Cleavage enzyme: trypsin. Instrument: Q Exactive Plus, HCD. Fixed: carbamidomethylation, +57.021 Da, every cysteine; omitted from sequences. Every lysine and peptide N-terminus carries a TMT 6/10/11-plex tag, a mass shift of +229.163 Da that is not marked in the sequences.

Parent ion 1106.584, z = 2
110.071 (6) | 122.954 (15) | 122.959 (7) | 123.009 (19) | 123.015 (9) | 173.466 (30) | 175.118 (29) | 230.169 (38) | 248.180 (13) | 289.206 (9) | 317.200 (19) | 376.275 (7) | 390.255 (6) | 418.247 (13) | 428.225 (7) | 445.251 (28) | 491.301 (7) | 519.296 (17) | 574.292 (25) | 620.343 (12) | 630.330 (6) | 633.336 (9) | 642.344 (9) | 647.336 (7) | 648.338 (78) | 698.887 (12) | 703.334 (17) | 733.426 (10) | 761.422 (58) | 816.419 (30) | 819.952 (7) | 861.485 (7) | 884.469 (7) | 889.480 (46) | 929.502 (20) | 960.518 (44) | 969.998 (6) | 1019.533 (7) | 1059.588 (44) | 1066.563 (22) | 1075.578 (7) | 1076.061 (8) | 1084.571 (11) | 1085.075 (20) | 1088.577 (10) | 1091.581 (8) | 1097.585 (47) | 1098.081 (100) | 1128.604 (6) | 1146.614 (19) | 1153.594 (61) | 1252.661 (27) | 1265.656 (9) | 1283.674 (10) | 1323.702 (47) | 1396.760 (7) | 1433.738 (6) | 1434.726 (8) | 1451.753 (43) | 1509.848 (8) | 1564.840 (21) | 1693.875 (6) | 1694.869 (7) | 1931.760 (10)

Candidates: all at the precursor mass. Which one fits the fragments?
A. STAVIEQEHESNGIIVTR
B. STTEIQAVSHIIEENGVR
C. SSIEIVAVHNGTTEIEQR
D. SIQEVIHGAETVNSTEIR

B
A count of matched b and y ions gives 4 for A, 31 for B, 3 for C and 4 for D.

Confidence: 90%
Fragment ions: 1098.081 -> p-NH3^2+, 648.338 -> b4, 1153.594 -> y10, 761.422 -> b5, 1097.585 -> p-H2O^2+, 1323.702 -> y12, 889.480 -> b6, 960.518 -> b7, 1059.588 -> b8, 1451.753 -> y13, 230.169 -> cleaved tag, 816.419 -> y7, 175.118 -> y1, 445.251 -> y4, 1252.661 -> y11, 574.292 -> y5, 1066.563 -> y9, 1564.840 -> y14, 929.502 -> y8, 317.200 -> b1, 1146.614 -> b9, 703.334 -> y6, 519.296 -> b3, 418.247 -> b2, 698.887 -> b11^2+, 620.343 -> a4, 1283.674 -> b10, 733.426 -> a5, 289.206 -> a1, 633.336 -> b10-H2O^2+, 1265.656 -> b10-H2O, 642.344 -> b10^2+, 1509.848 -> b12, 1434.726 -> y13-NH3, 1694.869 -> y15 isotope, 819.952 -> b13^2+, 884.469 -> b14^2+, 1396.760 -> b11, 1019.533 -> b17^2+, 428.225 -> y4-NH3, 861.485 -> a6, 491.301 -> a3, 1433.738 -> y13-H2O, 969.998 -> b16^2+, 1128.604 -> b9-H2O, 630.330 -> b4-H2O, 390.255 -> a2, 1693.875 -> y15, 110.071 -> immonium H